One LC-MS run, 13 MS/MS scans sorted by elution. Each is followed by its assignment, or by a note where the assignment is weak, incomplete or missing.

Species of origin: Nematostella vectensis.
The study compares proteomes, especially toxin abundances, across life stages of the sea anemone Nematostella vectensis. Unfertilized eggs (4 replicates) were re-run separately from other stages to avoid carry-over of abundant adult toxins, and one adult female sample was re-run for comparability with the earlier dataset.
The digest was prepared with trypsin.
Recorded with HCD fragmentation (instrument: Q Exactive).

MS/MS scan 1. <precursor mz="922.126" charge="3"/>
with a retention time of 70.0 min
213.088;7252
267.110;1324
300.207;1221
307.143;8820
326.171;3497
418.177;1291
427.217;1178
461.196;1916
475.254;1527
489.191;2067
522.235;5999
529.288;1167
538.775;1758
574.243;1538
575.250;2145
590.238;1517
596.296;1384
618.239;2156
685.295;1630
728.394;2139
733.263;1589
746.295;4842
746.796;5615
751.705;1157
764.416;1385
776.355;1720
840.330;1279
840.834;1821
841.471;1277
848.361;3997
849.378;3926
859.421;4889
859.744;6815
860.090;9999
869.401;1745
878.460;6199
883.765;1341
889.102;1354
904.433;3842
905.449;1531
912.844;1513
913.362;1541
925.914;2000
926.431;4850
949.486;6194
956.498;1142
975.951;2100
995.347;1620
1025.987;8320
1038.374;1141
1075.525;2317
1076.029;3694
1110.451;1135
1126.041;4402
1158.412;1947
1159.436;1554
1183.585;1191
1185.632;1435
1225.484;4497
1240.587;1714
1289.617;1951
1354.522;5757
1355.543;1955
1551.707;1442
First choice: KSDLGNIIDTQANSEDIGQTSDSVKK via the M+1 peak
Confidence in the match: more likely than not
Other contenders: none in contention
Peak annotations:
764.416  y7
949.486  y9
475.254  y9²⁺
904.433  y17²⁺
728.394  b7
841.471  b8
956.498  b9
529.288  b10²⁺
1185.632  b11
1289.617  y12-NH3
427.217  b4-NH3

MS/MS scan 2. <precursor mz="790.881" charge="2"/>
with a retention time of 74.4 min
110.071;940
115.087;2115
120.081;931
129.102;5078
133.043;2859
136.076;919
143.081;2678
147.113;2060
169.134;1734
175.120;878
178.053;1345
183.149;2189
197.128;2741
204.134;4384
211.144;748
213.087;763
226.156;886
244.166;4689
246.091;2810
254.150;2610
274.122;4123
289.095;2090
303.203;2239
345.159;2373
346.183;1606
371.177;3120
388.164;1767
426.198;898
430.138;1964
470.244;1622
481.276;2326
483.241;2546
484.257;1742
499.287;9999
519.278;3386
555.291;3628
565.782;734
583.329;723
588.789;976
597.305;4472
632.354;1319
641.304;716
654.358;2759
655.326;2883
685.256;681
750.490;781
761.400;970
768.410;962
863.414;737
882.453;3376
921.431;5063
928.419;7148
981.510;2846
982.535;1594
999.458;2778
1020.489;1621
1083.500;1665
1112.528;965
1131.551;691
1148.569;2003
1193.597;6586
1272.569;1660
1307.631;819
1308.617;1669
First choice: [+43.0058]-VMNPDVNITAHGNR
Confidence in the match: highly likely
Other contenders: none in contention
Theoretical neutral mass: 1579.7525 Da
Peak annotations:
175.120  y1
346.183  y3
483.241  y4
655.326  y6
768.410  y7
882.453  y8
981.510  y9
1193.597  y11
597.305  y11²⁺
1307.631  y12
143.081  b1
274.122  b2
388.164  b3
588.789  y11-NH3²⁺
115.087  a1
426.198  int. NPDV
110.071  immonium H

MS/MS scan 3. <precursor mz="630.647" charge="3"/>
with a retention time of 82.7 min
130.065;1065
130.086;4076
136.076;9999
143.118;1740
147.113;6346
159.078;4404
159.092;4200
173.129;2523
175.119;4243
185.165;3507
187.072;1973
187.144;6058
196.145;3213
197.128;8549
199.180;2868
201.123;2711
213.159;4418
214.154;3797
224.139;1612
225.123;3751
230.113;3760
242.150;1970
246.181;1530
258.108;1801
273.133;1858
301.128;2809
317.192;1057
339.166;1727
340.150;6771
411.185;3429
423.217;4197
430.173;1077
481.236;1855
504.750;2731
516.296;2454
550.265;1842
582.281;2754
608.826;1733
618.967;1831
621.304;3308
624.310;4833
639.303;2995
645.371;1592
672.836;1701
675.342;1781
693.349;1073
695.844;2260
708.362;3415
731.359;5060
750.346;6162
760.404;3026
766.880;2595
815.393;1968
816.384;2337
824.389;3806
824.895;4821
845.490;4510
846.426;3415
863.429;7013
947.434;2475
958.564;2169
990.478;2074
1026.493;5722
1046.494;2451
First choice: QLDAAINHYIEAGC[+57.0215]SVK via the M+1 peak
Confidence in the match: almost certain
Other contenders: none in contention
Theoretical neutral mass: 1887.9149 Da
Peak annotations:
147.113  y1
246.181  y2
550.265  y5
621.304  y6
750.346  y7
582.281  y10²⁺
639.303  y11²⁺
695.844  y12²⁺
731.359  y13²⁺
766.880  y14²⁺
824.389  y15²⁺
242.150  b2
863.429  b8
1026.493  b9
130.086  y1-NH3
815.393  y15-H2O²⁺
224.139  b2-H2O
225.123  b2-NH3
339.166  b3-H2O
340.150  b3-NH3
411.185  b4-NH3
481.236  b5-H2O
708.362  b7-H2O
423.217  b8-H2O²⁺
504.750  b9-H2O²⁺
214.154  a2
624.310  precursor-H2O³⁺
159.078  int. DA-CO
187.072  int. DA
258.108  int. DAA
273.133  int. HY-CO
301.128  int. HY
136.076  immonium Y
824.895  y15²⁺ iso1

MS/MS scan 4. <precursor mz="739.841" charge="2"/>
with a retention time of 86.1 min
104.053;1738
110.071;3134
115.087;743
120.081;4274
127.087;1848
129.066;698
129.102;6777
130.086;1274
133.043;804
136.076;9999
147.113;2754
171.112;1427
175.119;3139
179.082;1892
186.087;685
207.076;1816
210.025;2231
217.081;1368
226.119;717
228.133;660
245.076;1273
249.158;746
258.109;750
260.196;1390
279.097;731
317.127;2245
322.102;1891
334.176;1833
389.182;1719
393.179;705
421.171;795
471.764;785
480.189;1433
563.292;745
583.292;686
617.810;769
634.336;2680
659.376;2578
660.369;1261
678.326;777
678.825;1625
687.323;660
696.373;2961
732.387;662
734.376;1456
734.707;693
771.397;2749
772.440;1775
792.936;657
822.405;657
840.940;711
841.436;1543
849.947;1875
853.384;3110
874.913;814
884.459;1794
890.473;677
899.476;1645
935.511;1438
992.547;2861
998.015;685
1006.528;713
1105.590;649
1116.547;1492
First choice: DEEGYLHALGMSR via the M+1 peak
Confidence in the match: more likely than not
Other contenders: none in contention
Peak annotations:
175.119  y1
563.292  y5
634.336  y6
771.397  y7
884.459  y8
245.076  b2
217.081  a2
334.176  int. GYL
389.182  int. LGMS
104.053  immonium M
110.071  immonium H
136.076  immonium Y

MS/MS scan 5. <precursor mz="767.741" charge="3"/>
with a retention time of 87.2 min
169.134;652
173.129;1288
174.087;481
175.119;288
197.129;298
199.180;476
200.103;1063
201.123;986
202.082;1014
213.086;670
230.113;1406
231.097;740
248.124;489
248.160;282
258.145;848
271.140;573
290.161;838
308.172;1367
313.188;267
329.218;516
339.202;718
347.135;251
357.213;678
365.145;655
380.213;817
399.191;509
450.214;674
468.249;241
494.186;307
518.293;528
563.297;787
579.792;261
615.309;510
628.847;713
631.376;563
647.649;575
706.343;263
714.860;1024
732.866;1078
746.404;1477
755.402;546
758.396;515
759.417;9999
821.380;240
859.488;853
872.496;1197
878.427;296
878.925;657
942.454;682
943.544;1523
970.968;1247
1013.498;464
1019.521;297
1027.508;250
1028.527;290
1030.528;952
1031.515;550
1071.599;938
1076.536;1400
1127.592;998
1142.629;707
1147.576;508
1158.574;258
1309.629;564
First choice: NSYEKPTPIQAQAIPVIMSGR via the M+1 peak
Confidence in the match: almost certain
Other contenders: none in contention
Theoretical neutral mass: 2299.1995 Da
Peak annotations:
175.119  y1
450.214  y4
563.297  y5
759.417  y7
380.213  y7²⁺
872.496  y8
943.544  y9
1071.599  y10
1142.629  y11
202.082  b2
365.145  b3
494.186  b4
1030.528  b9
1158.574  b10
579.792  b10²⁺
615.309  b11²⁺
714.860  b13²⁺
347.135  b3-H2O
1013.498  b9-NH3
706.343  b13-NH3²⁺
174.087  a2
169.134  int. PV-CO
197.129  int. PV
200.103  int. QA
258.145  int. EK
271.140  int. AQA
313.188  int. IQA
339.202  int. PIQ

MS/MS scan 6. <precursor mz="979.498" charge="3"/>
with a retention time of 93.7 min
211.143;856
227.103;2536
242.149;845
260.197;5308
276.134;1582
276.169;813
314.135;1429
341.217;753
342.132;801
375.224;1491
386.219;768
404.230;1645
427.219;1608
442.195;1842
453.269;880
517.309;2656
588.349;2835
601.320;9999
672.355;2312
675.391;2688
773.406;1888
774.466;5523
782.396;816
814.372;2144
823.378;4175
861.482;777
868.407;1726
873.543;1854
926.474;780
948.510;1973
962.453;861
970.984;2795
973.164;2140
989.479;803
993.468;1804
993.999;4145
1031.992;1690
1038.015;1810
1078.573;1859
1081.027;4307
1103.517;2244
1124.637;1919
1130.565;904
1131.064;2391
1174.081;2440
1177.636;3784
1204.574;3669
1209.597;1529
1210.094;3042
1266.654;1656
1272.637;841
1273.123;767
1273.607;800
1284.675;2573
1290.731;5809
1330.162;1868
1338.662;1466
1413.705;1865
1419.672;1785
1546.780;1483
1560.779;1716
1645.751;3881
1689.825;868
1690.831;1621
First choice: KFQLASVSSPSIEFEC[+57.0215]GGHVVNSTIIK via the M+2 peak
Confidence in the match: highly likely
Other contenders: none in contention
Theoretical neutral mass: 2933.4957 Da
Peak annotations:
260.197  y2
873.543  y8
1124.637  y11
1284.675  y12
1413.705  y13
1560.779  y14
1689.825  y15
993.999  y18²⁺
1174.081  y22²⁺
1209.597  y23²⁺
1330.162  y25²⁺
276.169  b2
404.230  b3
517.309  b4
588.349  b5
675.391  b6
774.466  b7
861.482  b8
948.510  b9
1081.027  b20²⁺
1130.565  b21²⁺
1266.654  y12-H2O
386.219  b3-H2O
1272.637  b24-H2O²⁺
1273.123  b24-NH3²⁺
973.164  precursor-NH3³⁺
242.149  int. QL
276.134  int. FQ
427.219  int. PSIE
1131.064  b21²⁺ iso1
1210.094  y23²⁺ iso1
1690.831  y15 iso1

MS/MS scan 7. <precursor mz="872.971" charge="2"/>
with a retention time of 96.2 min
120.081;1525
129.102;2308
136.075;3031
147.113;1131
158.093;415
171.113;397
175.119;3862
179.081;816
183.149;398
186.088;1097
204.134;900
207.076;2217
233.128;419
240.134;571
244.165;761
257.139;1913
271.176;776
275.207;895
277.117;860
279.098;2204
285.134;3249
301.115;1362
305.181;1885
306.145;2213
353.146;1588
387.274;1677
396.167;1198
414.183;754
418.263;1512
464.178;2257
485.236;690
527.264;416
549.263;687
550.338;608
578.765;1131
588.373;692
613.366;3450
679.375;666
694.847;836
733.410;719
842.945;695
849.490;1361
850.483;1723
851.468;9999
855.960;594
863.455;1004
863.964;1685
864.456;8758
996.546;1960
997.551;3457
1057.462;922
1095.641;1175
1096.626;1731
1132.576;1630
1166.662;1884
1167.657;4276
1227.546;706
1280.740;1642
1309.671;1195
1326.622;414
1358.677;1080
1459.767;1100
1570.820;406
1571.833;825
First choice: YDGQIAVFGIEFQKK via the M+2 peak
Confidence in the match: highly likely
Other contenders: none in contention
Theoretical neutral mass: 1741.9039 Da
Peak annotations:
147.113  y1
275.207  y2
550.338  y4
679.375  y5
849.490  y7
996.546  y8
1095.641  y9
1166.662  y10
279.098  b2
464.178  b4
129.102  y1-H2O
863.455  precursor-NH3²⁺
120.081  immonium F
136.075  immonium Y
863.964  precursor-NH3²⁺ iso1
997.551  y8 iso1
1167.657  y10 iso1

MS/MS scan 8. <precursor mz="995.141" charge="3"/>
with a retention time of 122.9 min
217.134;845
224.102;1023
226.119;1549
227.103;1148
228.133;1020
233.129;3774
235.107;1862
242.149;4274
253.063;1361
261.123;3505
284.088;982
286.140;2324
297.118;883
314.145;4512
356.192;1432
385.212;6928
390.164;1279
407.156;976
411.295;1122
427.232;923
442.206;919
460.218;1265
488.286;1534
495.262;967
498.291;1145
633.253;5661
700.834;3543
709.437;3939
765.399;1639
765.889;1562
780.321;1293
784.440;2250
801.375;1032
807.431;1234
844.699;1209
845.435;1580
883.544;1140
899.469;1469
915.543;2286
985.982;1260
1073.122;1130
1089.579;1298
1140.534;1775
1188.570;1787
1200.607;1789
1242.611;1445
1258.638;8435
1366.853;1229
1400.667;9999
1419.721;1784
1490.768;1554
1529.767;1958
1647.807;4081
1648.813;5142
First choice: IQNAQFPESGFDPYEPYVDFFTNKK via the M+2 peak
Confidence in the match: highly likely
Other contenders: none in contention
Theoretical neutral mass: 2980.3919 Da
Peak annotations:
784.440  y6
899.469  y7
1258.638  y10
1647.807  y13
1140.534  y19²⁺
242.149  b2
356.192  b3
427.232  b4
314.145  int. QNA
390.164  int. PYE
407.156  int. SGFD
442.206  int. QNAQ
633.253  int. PESGFD
1648.813  y13 iso1

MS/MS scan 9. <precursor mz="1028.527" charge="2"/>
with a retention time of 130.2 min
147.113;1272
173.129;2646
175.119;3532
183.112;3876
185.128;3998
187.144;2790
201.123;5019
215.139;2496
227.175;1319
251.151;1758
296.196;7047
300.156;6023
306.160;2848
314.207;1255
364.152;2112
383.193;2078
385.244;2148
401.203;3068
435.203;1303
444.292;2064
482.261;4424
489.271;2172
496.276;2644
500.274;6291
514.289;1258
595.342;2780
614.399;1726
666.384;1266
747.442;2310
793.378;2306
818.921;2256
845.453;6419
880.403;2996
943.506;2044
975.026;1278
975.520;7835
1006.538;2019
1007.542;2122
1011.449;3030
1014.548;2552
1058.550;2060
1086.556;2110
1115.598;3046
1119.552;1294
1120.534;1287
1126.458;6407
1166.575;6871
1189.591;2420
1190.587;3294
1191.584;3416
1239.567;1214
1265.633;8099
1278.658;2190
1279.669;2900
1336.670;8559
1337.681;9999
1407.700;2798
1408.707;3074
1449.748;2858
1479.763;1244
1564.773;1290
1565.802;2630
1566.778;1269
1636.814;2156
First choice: VSFELAEYTADVDAVGVLR via the M+2 peak
Confidence in the match: highly likely
Other contenders: none in contention
Theoretical neutral mass: 2053.0368 Da
Peak annotations:
175.119  y1
444.292  y4
614.399  y6
943.506  y9
1014.548  y10
1115.598  y11
1278.658  y12
1407.700  y13
1279.669  y12 iso1
1408.707  y13 iso1

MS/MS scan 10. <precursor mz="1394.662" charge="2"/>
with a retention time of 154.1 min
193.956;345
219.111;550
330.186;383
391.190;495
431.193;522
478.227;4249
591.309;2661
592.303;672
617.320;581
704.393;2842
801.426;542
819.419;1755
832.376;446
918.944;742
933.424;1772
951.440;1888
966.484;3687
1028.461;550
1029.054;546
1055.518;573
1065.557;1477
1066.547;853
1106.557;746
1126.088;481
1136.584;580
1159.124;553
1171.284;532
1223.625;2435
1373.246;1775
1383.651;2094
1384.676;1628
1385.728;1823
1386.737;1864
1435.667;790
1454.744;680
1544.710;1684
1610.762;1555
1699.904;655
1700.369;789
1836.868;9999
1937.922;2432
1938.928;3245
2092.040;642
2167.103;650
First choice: FAETSSGGLTPENLC[+57.0215]SAVFDILSSER via the M+1 peak
Confidence in the match: almost certain
Other contenders: none in contention
Theoretical neutral mass: 2786.3069 Da
Peak annotations:
391.190  y3
478.227  y4
591.309  y5
704.393  y6
819.419  y7
966.484  y8
1065.557  y9
1136.584  y10
1223.625  y11
1383.651  y12
1610.762  y14
1836.868  y16
918.944  y16²⁺
1937.922  y17
219.111  b2
951.440  b10
431.193  b4-H2O
832.376  b9-H2O
933.424  b10-H2O
1938.928  y17 iso1

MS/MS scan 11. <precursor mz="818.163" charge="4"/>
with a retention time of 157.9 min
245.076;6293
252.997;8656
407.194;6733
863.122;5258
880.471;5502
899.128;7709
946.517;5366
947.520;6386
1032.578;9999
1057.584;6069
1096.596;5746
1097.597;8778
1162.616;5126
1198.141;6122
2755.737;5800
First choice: DEWGSGLEAMQTALDLEKHVNQALIELEK via the M+2 peak
Confidence in the match: about even
Other contenders: none in contention
Peak annotations:
1057.584  y9
946.517  y16²⁺
1096.596  y19²⁺
245.076  b2

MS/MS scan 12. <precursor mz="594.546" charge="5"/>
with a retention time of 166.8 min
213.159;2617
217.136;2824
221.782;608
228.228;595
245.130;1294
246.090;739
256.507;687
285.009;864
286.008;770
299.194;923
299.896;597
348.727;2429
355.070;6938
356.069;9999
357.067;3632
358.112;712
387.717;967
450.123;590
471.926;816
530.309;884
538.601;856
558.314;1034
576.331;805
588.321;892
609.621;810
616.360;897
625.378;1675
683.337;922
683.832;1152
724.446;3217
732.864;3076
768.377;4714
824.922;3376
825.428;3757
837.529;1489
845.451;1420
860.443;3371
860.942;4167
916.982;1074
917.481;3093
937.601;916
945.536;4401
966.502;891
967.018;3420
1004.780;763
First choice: AALRNVVIVVVLAIAVYFIREHC[+57.0215]QGR via the M+2 peak
Confidence in the match: highly likely
Other contenders: none in contention
Theoretical neutral mass: 2965.6800 Da
Peak annotations:
683.337  y10²⁺
732.864  y11²⁺
768.377  y12²⁺
824.922  y13²⁺
860.443  y14²⁺
916.982  y15²⁺
966.502  y16²⁺
625.378  b6
724.446  b7
837.529  b8
825.428  y13²⁺ iso1
860.942  y14²⁺ iso1
917.481  y15²⁺ iso1

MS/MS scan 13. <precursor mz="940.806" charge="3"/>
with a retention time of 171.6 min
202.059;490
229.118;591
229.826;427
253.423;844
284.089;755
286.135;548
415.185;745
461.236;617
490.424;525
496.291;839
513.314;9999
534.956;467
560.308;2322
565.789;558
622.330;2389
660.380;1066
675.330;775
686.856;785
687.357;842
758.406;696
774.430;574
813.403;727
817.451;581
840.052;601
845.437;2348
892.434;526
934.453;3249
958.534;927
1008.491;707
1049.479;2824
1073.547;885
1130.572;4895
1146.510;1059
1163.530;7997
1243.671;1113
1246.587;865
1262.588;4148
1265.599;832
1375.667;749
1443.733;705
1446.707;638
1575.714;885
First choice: SPLYVDGLLDGIEALVNDC[+57.0215]NFPQLR via the M+2 peak
Confidence in the match: almost certain
Other contenders: none in contention
Theoretical neutral mass: 2817.4007 Da
Peak annotations:
513.314  y4
660.380  y5
774.430  y6
934.453  y7
1049.479  y8
1163.530  y9
1262.588  y10
1375.667  y11
1446.707  y12
461.236  b4
560.308  b5
675.330  b6
845.437  b8
958.534  b9
1073.547  b10
1130.572  b11
1243.671  b12
1443.733  b14
496.291  y4-NH3
1146.510  y9-NH3
229.118  int. LD